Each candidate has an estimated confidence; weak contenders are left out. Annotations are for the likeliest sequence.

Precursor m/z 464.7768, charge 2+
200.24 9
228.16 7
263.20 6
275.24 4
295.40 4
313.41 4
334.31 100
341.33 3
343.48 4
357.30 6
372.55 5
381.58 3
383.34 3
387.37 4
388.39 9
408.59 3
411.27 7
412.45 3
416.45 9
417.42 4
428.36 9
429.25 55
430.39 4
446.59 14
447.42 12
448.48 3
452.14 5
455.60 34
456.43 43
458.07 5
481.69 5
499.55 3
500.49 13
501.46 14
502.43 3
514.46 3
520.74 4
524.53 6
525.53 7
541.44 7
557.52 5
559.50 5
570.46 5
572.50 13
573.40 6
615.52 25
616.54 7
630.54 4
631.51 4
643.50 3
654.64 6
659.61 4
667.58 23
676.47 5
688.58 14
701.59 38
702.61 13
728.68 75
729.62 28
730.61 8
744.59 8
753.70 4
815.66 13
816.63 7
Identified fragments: {"a2": 200.24, "b2": 228.16, "y3": 275.24, "b3": 357.30, "y4": 388.39, "b4-NH3": 411.27, "b4": 428.36, "parent-H2O++": 455.60, "y5": 501.46, "y5 iso1": 502.43, "b5": 541.44, "y6": 572.50, "y6 iso1": 573.40, "b6": 654.64, "y7": 701.59, "y7 iso1": 702.61, "y8": 815.66, "y8 iso1": 816.63}
Rank 1: INEALLAGK
Match confidence: 0.99
Other contenders: none in contention
Modifications: none | Chemical formula: C41H73N11O13 | Monoisotopic mass: 927.5389 Da | Matched intensity: 26% | Cleavages seen: 6 of 8 | Neutral mass: 927.539 Da

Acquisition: The biological material was derived from Selaginella moellendorffii. Sample conditions: run type: fraction series; material: green tissue; extract: native protein extract, size exclusion chromatography; fraction: SEC fraction 23. Proteins were proteolysed with trypsin. The data come from Orbitrap Fusion Lumos. MS2 resolution: low (0.5 m/z tolerance).